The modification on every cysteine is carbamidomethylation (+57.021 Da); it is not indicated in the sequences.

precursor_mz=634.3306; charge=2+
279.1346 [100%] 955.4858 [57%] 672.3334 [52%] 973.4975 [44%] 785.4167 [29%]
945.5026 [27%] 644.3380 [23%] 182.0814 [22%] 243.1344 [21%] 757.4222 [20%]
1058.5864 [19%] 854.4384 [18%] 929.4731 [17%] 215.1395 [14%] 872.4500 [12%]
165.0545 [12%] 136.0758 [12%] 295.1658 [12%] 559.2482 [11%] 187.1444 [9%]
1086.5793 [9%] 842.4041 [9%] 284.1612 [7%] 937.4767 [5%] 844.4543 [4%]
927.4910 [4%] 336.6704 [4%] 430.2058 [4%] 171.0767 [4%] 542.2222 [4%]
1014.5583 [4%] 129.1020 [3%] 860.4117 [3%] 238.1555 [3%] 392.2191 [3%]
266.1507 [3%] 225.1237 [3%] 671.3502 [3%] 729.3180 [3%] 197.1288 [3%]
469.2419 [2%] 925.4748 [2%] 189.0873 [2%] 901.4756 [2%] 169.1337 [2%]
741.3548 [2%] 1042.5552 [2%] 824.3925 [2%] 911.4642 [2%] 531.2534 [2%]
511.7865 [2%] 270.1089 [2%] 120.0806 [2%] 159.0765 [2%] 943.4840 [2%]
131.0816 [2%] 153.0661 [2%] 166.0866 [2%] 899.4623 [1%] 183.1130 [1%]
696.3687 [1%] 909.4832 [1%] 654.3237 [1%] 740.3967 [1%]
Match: SADREIISTLY [confident, 99%]
Modified residues: none | Calculated mass: 1266.6456 Da | Precursor mass error: +0.8 ppm | Intensity explained: 67% | Backbone bonds with an ion: 8 of 10 | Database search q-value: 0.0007 | Taxon: Caenorhabditis elegans | Precursor neutral mass: 1266.647 Da | Order not shown by the fragments: S1-A2, D3-R4
Annotated peaks:
279.1346 [100%][n/a] 955.4858 [57%][b9-H2O] 672.3334 [52%][b6] 973.4975 [44%][b9] 785.4167 [29%][b7]
945.5026 [27%][a9] 644.3380 [23%][a6] 182.0814 [22%][y1] 243.1344 [21%][EI internal] 757.4222 [20%][a7]
1058.5864 [19%][a10] 854.4384 [18%][b8-H2O] 929.4731 [17%][n/a] 215.1395 [14%][TL internal] 872.4500 [12%][b8]
165.0545 [12%][n/a] 136.0758 [12%][imm(Y)] 295.1658 [12%][y2] 559.2482 [11%][b5] 187.1444 [9%][TL-CO internal]
1086.5793 [9%][b10] 842.4041 [9%][n/a] 284.1612 [7%][n/a] 937.4767 [5%][n/a] 844.4543 [4%][a8]
927.4910 [4%][n/a] 336.6704 [4%][b6 2+] 430.2058 [4%][b4] 171.0767 [4%][ST-H2O internal] 542.2222 [4%][b5-NH3]
1014.5583 [4%][n/a] 129.1020 [3%][n/a] 860.4117 [3%][n/a] 238.1555 [3%][n/a] 392.2191 [3%][n/a]
266.1507 [3%][n/a] 225.1237 [3%][EI-H2O internal] 671.3502 [3%][n/a] 729.3180 [3%][n/a] 197.1288 [3%][TL-H2O internal]
469.2419 [2%][n/a] 925.4748 [2%][n/a] 189.0873 [2%][ST internal] 901.4756 [2%][n/a] 169.1337 [2%][n/a]
741.3548 [2%][n/a] 1042.5552 [2%][n/a] 824.3925 [2%][n/a] 911.4642 [2%][n/a] 531.2534 [2%][a5]
511.7865 [2%][n/a] 270.1089 [2%][n/a] 120.0806 [2%][n/a] 159.0765 [2%][b2] 943.4840 [2%][n/a]
131.0816 [2%][a2] 153.0661 [2%][n/a] 166.0866 [2%][n/a] 899.4623 [1%][n/a] 183.1130 [1%][n/a]
696.3687 [1%][n/a] 909.4832 [1%][n/a] 654.3237 [1%][b6-H2O] 740.3967 [1%][n/a]

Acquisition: Sample origin: Caenorhabditis elegans. The sample: strain: syp-4::ha(ie29); gfp::cosa-1(meIs8); genotype: HA-tagged SYP-4, GFP-tagged COSA-1; material: meiotic nuclei from germline; time: young adult (48 hours after L1); medium: peptone-enriched nematode growth medium with E. coli OP50; treatment: bait: anti-HA antibody (SYP-4::HA); extract: anti-HA immunoprecipitation, in-gel digestion. The peptides result from digestion with chymotrypsin.